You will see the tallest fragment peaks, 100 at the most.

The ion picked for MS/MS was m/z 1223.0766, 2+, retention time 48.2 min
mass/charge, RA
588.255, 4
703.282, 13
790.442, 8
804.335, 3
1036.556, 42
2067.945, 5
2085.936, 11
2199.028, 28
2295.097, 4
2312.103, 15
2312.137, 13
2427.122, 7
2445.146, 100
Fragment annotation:
y(9) 1036.556
b(6) 588.255
b(7) +D 703.282
b(8) +T 804.335
b(19) 2085.936
b(20) +I 2199.028
b(21) +L 2312.137
b(19)-H2O 2067.945
b(21)-NH3 2295.097
prec 2445.146
Best candidate: STDLNGDTYDLDVPDHTLLILD [strong, 90%]
Chemical formula: C106H165N25O41
Monoisotopic mass: 2444.1595 Da
Error: -8.5 ppm
Intensity explained: 88%
Cleavages seen: 7 of 21
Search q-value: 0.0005
Protein: Laccase BP76 (A0A0S3AND7)
Residues: 204-225
Observed mass: 2444.139 Da
Peptide ends: one end was not made by the enzyme

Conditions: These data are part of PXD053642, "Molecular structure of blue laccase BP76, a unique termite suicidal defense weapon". The sample material stems from Neocapritermes taracua. Sample conditions: material: purified blue laccase BP76 protein; extract: LysC and trypsin digest. The enzyme used for digestion was trypsin. The instrument was timsTOF SCP.